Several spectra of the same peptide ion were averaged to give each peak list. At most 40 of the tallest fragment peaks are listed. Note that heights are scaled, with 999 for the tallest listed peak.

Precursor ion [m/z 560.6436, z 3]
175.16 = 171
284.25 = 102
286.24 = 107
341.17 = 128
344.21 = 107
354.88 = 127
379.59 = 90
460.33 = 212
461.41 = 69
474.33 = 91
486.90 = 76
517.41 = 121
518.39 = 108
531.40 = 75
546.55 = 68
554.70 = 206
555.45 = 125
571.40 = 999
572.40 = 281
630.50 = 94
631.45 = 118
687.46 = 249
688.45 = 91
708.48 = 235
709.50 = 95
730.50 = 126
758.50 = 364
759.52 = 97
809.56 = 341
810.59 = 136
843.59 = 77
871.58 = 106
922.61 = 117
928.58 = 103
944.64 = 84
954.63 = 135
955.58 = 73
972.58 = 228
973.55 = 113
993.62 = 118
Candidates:
* RMTAVQALTHPWLR, probability 99%
Annotated peaks: 571.40 (y4) | 758.50 (b7) | 809.56 (y6) | 572.40 (y4 isotope) | 687.46 (b6) | 708.48 (y5) | 972.58 (b9) | 460.33 (b4) | 175.16 (y1) | 810.59 (y6 isotope) | 954.63 (b9-H2O) | 354.88 (y5^2) | 993.62 (y8) | 922.61 (y7) | 973.55 (b9 isotope) | 344.21 (b6^2) | 286.24 (y4^2) | 871.58 (b8) | 759.52 (b7 isotope) | 709.50 (y5 isotope) | 688.45 (b6 isotope) | 474.33 (y3) | 843.59 (a8) | 486.90 (b9^2) | 531.40 (a5) | 461.41 (b4 isotope) | 546.55 (b10-H2O^2)

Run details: Biological source: Zea mays. Fragmented using HCD. MS2 resolution: low (0.5 m/z tolerance).